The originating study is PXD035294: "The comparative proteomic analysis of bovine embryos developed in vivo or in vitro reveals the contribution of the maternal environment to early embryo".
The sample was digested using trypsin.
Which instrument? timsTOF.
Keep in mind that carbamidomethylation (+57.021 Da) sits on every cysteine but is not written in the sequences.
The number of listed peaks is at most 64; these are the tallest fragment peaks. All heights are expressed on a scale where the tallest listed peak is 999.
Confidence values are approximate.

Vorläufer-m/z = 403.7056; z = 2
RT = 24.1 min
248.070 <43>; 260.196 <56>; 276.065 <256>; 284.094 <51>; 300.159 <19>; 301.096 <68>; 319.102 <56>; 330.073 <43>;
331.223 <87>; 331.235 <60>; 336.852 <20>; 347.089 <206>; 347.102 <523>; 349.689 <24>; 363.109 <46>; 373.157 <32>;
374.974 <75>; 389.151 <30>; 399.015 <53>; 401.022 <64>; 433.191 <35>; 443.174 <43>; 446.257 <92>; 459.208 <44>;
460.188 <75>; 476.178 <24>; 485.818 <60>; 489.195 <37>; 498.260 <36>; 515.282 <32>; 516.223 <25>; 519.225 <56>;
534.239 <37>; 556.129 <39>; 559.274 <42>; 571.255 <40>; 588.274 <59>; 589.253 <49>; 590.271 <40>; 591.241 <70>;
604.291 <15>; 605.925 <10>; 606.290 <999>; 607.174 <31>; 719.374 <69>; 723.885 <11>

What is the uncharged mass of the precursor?
805.397 Da = 2 × (m/z − 1.00728).

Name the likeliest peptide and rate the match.
SLCDALK
Confidence: near certain

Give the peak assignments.
y2 260.20
y3 331.24
int(CDA) 347.10
y4 446.26
int(LCDA) 460.19
b4 476.18
y5-H2O 588.27
y5 606.29
y6 719.37